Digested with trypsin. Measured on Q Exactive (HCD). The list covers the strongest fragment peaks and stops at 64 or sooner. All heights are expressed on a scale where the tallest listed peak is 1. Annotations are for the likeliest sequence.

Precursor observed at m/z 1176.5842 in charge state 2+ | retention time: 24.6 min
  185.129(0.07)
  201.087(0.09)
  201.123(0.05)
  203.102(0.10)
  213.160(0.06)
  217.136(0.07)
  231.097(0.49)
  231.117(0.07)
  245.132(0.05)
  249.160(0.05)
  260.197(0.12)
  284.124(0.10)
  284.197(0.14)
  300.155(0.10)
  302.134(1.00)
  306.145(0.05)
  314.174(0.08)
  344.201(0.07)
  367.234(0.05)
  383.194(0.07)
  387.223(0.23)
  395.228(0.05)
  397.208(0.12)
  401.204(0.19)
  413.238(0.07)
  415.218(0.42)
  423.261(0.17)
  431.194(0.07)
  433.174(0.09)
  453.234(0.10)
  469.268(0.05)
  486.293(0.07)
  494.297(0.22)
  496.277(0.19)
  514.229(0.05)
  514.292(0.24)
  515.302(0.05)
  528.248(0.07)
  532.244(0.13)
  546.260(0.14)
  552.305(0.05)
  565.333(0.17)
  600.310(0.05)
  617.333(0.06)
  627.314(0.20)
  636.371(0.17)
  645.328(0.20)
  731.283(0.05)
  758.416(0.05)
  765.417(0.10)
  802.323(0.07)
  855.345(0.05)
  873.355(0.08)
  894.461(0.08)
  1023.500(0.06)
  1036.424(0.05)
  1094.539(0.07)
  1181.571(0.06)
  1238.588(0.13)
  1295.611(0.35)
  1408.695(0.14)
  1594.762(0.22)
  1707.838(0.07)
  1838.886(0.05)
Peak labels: b3 302.134, b2 231.097, b4 415.218, y13 1295.611, b5 514.292, a4 387.223, y16 1594.762, y4 494.297, b6-H2O 627.314, b6 645.328, b5-H2O 496.277, y5 565.333, y3 423.261, y6 636.371, int AIV 284.197, y14 1408.695, y12 1238.588, y2 260.197, b4-H2O 397.208, y7 765.417, b3-H2O 284.124, a2 203.102, int IGE 300.155, int EA 201.087, y8 894.461, int EAI 314.174, int AI 185.129, int MIGE 431.194, a5 486.293, int EAIV 413.238, y10 1094.539, y17 1707.838, int MI-CO 217.136, int VM 231.117, int IVM 344.201, int IV 213.160, y9 1023.500, a6 617.333, y11 1181.571, y18 1838.886, int MI 245.132, int AAY 306.145, b7 758.416
Putative peptide: TEAIVMIGEIGGSAEEEAAAYIK 0.99
Mods: none; Formula: C102H166N24O37S; Explained intensity: 81%; Backbone bonds with an ion: 19 of 22; Observed mass: 2351.154 Da; Order taken from the database: T1-E2, G8-E9, I22-K23